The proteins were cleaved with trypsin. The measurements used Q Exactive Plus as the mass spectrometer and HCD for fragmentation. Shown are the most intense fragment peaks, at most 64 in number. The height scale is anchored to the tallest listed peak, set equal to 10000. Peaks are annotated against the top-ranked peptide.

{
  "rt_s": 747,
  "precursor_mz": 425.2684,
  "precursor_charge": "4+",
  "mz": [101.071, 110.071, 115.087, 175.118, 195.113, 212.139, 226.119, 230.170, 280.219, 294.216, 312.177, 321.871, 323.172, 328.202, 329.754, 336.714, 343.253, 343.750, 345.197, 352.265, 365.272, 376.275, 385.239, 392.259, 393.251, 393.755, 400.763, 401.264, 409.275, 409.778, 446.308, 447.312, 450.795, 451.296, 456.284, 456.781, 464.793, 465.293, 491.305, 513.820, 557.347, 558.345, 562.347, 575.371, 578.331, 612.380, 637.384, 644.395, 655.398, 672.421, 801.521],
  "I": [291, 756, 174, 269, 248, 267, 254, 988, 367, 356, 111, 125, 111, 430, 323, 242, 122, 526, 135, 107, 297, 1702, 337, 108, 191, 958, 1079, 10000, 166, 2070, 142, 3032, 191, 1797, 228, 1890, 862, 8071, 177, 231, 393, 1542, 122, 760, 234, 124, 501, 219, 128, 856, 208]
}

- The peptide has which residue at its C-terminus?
  K, that is, lysine.

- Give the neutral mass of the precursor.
  First m/z − 1.00728, then × 4: 1697.044 Da.

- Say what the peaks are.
  101.071  imm. Q
195.113  internal-PP
226.119  internal-QP
230.170  tag ion
294.216  b1++
323.172  internal-QPP
328.202  y4-NH3++
336.714  y4++
343.750  b2++
376.275  y1+
385.239  y5++
392.259  b3-H2O++
401.264  b3++
447.312  y2+
456.284  b4-H2O++
456.781  b4-NH3++
465.293  b4++
513.820  b5++
558.345  y3-NH3+
562.347  b6++
575.371  y3+
655.398  y4-NH3+
672.421  y4+
801.521  b3+

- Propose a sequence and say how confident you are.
  [+229.1629]-K[+229.1629]VDQPPQAK[+229.1629] - 99%

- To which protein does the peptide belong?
  Heat shock 70 kDa protein 4 (HSPA4, A0A1D5PPF8), residues 560 to 568.